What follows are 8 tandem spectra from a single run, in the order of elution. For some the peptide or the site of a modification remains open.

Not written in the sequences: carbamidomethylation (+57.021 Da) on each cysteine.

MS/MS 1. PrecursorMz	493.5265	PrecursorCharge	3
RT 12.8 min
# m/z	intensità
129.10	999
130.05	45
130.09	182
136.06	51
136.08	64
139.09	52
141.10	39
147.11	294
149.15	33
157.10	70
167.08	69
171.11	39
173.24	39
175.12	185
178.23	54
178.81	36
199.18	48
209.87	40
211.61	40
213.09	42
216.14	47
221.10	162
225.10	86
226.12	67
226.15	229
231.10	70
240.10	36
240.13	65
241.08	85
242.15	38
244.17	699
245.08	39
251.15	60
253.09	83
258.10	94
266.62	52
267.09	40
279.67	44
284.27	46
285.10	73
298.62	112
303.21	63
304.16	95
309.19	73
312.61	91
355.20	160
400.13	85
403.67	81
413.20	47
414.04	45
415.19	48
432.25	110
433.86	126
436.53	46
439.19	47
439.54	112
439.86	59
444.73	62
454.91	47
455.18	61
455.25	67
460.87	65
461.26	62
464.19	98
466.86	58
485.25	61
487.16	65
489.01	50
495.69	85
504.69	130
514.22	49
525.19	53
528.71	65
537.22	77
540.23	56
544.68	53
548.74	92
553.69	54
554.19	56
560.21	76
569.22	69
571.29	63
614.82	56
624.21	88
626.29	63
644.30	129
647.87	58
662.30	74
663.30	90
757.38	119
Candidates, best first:
#1 M[+15.9949]HDSHLS[+79.9663]SDEPK: 80%
#2 M[+15.9949]HDSHLSS[+79.9663]DEPK: 20%
Identified fragments for the leading candidate: {"y1": 147.11, "y2": 244.17, "y9^2": 540.23, "b2": 285.10, "b3": 400.13, "b4": 487.16, "b5": 624.21, "b5^2": 312.61, "b9^2": 553.69, "y1-H2O": 129.10, "y1-NH3": 130.09, "y2-H2O": 226.15, "y3-H2O": 355.20, "y6-H3PO4": 644.30, "y7-H3PO4": 757.38, "y10-H3PO4^2": 548.74, "b2-CH4SO": 221.10, "b2-H2O": 267.09, "b7-H3PO4^2": 403.67, "b9-H3PO4^2": 504.69, "b9-H2O^2": 544.68, "b10-H3PO4^2": 569.22, "precursor-H3PO4^3": 460.87, "b9^2+i": 554.19}

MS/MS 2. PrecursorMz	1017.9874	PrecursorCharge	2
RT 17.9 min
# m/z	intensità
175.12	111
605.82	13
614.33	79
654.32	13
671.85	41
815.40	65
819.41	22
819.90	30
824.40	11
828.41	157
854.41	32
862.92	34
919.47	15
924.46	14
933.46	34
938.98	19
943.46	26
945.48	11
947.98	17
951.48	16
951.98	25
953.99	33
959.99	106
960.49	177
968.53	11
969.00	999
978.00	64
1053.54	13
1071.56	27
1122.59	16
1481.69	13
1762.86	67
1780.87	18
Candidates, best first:
#1 VIS[+79.9663]PSEDRKQPSNNLDR: 95%
Elemental formula: C80H136N27O33P | Mass error: +3.5 ppm | Matched intensity: 73% | Stretches of unproven order: V1-S3, P4-E6, P11-D16
Identified fragments: {"y1": 175.12, "y7": 815.40, "y8": 943.46, "y9": 1071.56, "y10^2": 614.33, "y11^2": 671.85, "y14^2": 828.41, "y9-H2O": 1053.54, "y10-NH3^2": 605.82, "y14-H2O^2": 819.41, "y14-NH3^2": 819.90, "y15-H3PO4^2": 862.92, "b10-H3PO4": 1122.59, "b16-H3PO4": 1762.86, "precursor-H3PO4^2": 969.00}

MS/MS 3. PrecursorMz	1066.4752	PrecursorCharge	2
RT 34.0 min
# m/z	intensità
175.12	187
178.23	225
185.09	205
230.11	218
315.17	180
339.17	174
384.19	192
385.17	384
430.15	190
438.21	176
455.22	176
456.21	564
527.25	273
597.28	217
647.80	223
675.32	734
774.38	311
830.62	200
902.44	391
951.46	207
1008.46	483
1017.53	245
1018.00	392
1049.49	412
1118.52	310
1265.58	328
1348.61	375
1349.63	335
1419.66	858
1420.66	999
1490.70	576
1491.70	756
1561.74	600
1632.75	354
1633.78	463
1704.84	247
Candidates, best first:
#1 QTTAAAAAT[+79.9663]FSEQVGGGSGGAGR: 98%
Elemental formula: C83H135N28O36P | Mass error: +1.3 ppm | Matched intensity: 67% | Stretches of unproven order: Q1-T2, T3-T9, S11-E12, G15-G22
Identified fragments: {"y1": 175.12, "y9": 675.32, "y10": 774.38, "y11": 902.44, "y13": 1118.52, "y14": 1265.58, "b2": 230.11, "y15-H3PO4": 1348.61, "y16-H3PO4": 1419.66, "y17-H3PO4": 1490.70, "y18-H3PO4": 1561.74, "y19-H3PO4": 1632.75, "b4-H2O": 384.19, "b4-NH3": 385.17, "b5-H2O": 455.22, "b5-NH3": 456.21, "b6-NH3": 527.25, "internal TAAA": 315.17, "y16-H3PO4+i": 1420.66, "y17-H3PO4+i": 1491.70}

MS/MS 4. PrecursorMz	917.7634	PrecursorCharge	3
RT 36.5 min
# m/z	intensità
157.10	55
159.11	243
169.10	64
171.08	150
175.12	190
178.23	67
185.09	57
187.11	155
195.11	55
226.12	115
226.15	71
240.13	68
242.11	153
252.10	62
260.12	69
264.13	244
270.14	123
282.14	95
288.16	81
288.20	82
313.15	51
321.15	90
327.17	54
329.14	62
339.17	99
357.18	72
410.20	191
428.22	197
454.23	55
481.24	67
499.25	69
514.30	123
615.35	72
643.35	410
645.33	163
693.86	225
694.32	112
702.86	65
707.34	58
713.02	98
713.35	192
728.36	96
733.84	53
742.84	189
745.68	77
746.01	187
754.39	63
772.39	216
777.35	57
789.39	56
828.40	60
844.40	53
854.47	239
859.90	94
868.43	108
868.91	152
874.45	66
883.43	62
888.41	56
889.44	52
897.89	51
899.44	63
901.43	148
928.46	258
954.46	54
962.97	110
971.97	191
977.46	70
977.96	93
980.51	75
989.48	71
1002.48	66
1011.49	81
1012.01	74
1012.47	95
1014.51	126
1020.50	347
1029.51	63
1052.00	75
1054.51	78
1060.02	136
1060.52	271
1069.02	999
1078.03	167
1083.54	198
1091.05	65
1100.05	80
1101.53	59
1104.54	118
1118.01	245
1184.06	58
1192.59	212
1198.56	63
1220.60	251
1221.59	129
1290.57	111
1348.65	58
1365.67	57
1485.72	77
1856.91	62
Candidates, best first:
#1 SVTSAAPPSPATTHQHS[+79.9663]LEEPSNGIR: 99%
Elemental formula: C112H180N35O44P | Mass error: +0.8 ppm | Matched intensity: 51% | Stretches of unproven order: S1-V2, S4-A6, P7-S9, P10-S17, P21-G24
Identified fragments: {"y1": 175.12, "y2": 288.20, "y6": 643.35, "y7": 772.39, "y8": 901.43, "y9": 1014.51, "y17^2": 977.46, "y20^2": 1118.01, "b2": 187.11, "b3": 288.16, "y7-H2O": 754.39, "y8-H2O": 883.43, "y10-H3PO4": 1083.54, "y11-H3PO4": 1220.60, "y12-H3PO4": 1348.65, "y13-H3PO4": 1485.72, "y15-H3PO4^2": 844.40, "y17-H3PO4^2": 928.46, "y18-H3PO4^2": 971.97, "y19-H3PO4^2": 1020.50, "y20-H3PO4^2": 1069.02, "y21-H3PO4^2": 1104.54, "b2-H2O": 169.10, "b3-H2O": 270.14, "b4-H2O": 357.18, "b5-H2O": 428.22, "b6-H2O": 499.25, "b21-H3PO4^2": 1054.51, "a2": 159.11, "internal PS-CO": 157.10, "internal PS": 185.09, "internal PP": 195.11, "internal AAP": 240.13, "internal TSA-H2O": 242.11, "internal TSA": 260.12, "internal PPS-H2O": 264.13, "internal PPS": 282.14, "internal SAAP": 327.17, "internal PSPAT": 454.23, "y17^2+i": 977.96}

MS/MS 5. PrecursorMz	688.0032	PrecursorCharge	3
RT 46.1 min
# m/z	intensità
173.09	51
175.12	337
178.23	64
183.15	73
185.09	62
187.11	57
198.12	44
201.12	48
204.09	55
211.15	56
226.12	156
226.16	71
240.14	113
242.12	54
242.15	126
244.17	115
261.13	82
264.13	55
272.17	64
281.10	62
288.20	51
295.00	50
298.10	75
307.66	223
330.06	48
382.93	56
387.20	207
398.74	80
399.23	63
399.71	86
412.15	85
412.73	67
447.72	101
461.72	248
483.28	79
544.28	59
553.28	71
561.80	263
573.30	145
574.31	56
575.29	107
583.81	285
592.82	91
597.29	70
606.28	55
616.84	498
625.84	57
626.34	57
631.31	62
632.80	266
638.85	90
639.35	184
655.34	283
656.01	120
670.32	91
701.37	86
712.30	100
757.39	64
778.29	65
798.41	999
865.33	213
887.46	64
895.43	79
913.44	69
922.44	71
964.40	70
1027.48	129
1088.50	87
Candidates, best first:
#1 RRTS[+79.9663]MPLLNDPQSVPDR: 65%
#2 RRT[+79.9663]SMPLLNDPQSVPDR: 30%
Identified fragments for the leading candidate: {"y1": 175.12, "y3": 387.20, "y5": 573.30, "y6": 701.37, "y7": 798.41, "y7^2": 399.71, "y8": 913.44, "y9": 1027.48, "b5": 712.30, "b7": 922.44, "b7^2": 461.72, "b9^2": 575.29, "b10^2": 632.80, "y8-H2O": 895.43, "b4-H3PO4": 483.28, "b4-H3PO4^2": 242.15, "b5-H3PO4^2": 307.66, "b7-H3PO4^2": 412.73, "b10-H3PO4^2": 583.81, "precursor-H3PO4^3": 655.34, "internal PL-CO": 183.15, "internal SV": 187.11, "internal PQ-CO": 198.12, "internal PL": 211.15, "internal PQ": 226.12}

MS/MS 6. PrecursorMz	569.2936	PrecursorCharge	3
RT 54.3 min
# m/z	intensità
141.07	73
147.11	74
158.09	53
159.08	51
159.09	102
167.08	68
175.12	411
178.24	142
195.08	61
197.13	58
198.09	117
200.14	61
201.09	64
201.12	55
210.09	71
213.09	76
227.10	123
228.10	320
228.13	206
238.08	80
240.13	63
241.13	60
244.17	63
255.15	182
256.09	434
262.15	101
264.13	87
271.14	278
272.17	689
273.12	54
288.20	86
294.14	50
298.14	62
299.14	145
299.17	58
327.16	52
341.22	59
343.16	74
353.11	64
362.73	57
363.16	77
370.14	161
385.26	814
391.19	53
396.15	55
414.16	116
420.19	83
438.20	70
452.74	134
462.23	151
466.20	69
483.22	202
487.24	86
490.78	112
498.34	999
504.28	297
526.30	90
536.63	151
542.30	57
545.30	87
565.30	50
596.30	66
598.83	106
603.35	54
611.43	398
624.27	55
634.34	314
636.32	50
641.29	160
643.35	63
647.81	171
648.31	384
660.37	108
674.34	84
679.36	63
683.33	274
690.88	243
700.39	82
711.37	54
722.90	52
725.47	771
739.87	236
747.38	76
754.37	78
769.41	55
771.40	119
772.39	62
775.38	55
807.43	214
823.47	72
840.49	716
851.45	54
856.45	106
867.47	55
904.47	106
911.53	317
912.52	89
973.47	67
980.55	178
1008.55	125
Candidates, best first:
#1 AGVLASLRS[+79.9663]PEAEAVR: 80%
#2 AGVLAS[+79.9663]LRSPEAEAVR: 10%
Identified fragments for the leading candidate: {"y1": 175.12, "y5": 545.30, "y7": 771.40, "y11^2": 647.81, "y12^2": 683.33, "y13^2": 739.87, "b3": 228.13, "b4": 341.22, "y1-NH3": 158.09, "y7-NH3": 754.37, "y11-H3PO4^2": 598.83, "y12-H3PO4^2": 634.34, "y13-H3PO4^2": 690.88, "a3": 200.14, "precursor-H3PO4^3": 536.63}

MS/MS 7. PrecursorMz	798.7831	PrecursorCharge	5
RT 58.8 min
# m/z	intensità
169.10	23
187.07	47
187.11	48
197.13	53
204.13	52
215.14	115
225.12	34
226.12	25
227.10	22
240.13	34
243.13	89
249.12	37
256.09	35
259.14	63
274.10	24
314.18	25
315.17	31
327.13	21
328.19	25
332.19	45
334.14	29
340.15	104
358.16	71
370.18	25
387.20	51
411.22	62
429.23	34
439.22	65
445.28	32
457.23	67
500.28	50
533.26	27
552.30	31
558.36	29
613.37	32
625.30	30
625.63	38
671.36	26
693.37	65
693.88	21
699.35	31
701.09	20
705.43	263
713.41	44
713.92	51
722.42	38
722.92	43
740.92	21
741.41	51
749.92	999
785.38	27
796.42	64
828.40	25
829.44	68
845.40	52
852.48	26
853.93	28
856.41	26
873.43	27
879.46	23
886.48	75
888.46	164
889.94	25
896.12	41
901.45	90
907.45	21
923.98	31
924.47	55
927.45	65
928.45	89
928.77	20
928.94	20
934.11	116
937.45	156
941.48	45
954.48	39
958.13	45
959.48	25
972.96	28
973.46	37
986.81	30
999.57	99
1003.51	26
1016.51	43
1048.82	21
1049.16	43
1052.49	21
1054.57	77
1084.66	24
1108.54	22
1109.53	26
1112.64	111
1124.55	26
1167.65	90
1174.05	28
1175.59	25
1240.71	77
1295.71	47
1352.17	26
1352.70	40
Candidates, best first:
#1 EIDVLEFGESAPAASKENSAAPSPGRPQSAS[+79.9663]PAKEEQK: 75%
#2 EIDVLEFGESAPAASKENSAAPSPGRPQS[+79.9663]ASPAKEEQK: 15%
Identified fragments for the leading candidate: {"y4": 533.26, "y7": 829.44, "y15^2": 845.40, "y17^2": 937.45, "y17^3": 625.30, "y18^2": 972.96, "y27^3": 934.11, "y29^3": 986.81, "y31^3": 1048.82, "b2": 243.13, "b3": 358.16, "b4": 457.23, "b6": 699.35, "y15-H3PO4^2": 796.42, "y17-H3PO4^2": 888.46, "y17-H2O^2": 928.45, "y17-NH3^2": 928.94, "y18-H3PO4^2": 923.98, "y19-H3PO4^2": 959.48, "y22-H3PO4^2": 1124.55, "b2-H2O": 225.12, "b3-H2O": 340.15, "b4-H2O": 439.22, "b5-H2O": 552.30, "a2": 215.14, "a4": 429.23, "a6": 671.36, "internal APA": 240.13, "internal GES-H2O": 256.09, "internal GES": 274.10, "internal IDV": 328.19, "internal EFG": 334.14, "y17^3+i": 625.63, "y18^2+i": 973.46, "y31^3+i": 1049.16}

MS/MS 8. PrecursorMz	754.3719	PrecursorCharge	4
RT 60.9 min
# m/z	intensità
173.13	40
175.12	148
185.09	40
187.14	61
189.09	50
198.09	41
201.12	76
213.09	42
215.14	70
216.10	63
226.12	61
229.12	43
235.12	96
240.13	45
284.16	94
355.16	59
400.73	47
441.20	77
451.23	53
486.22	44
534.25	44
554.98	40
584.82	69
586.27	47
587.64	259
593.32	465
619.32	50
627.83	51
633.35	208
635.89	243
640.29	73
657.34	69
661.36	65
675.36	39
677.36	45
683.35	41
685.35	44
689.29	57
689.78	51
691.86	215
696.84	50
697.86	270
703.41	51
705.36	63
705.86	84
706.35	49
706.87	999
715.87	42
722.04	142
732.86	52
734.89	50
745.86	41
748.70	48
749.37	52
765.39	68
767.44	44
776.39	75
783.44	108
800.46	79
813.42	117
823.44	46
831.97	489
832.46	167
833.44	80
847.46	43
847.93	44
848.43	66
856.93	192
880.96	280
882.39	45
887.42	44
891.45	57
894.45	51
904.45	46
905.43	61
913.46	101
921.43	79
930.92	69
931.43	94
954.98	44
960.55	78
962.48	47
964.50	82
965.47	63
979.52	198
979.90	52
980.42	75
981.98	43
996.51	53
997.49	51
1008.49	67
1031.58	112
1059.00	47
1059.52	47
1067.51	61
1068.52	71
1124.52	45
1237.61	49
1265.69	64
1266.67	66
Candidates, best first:
#1 S[+79.9663]QSLPHSATVTLSGTSDPHALADSALSKR: 35%
#2 SQS[+79.9663]LPHSATVTLSGTSDPHALADSALSKR: 20%
#3 SQSLPHSATVT[+79.9663]LSGTSDPHALADSALSKR: 10%
#4 SQSLPHS[+79.9663]ATVTLSGTSDPHALADSALSKR: 10%
Identified fragments for the leading candidate: {"y1": 175.12, "y8": 847.46, "y9": 960.55, "y10": 1031.58, "y11^2": 584.82, "y12": 1265.69, "y12^2": 633.35, "y16^2": 813.42, "y17^2": 856.93, "y18^2": 913.46, "y15-NH3^2": 776.39, "y17-H2O^2": 847.93, "y17-NH3^2": 848.43, "y19-H2O^2": 954.98, "b2-H3PO4": 198.09, "b9-H3PO4": 891.45, "b11-H2O^2": 586.27}

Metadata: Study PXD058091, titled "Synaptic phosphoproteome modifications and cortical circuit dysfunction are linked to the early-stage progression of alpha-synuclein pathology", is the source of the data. The analysed material came from Mus musculus. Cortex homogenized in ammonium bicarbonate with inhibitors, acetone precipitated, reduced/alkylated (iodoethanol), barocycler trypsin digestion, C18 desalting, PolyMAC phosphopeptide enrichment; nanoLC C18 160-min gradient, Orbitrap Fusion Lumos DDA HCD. Conditions of this sample: strain: C57; material: sensorimotor cortex homogenate; treatment: monomeric alpha-synuclein (control); time: 3 months post-injection; extract: phosphopeptide enrichment (PolyMAC). Digested with trypsin. Instrument: Orbitrap Fusion Lumos (fragmentation by HCD).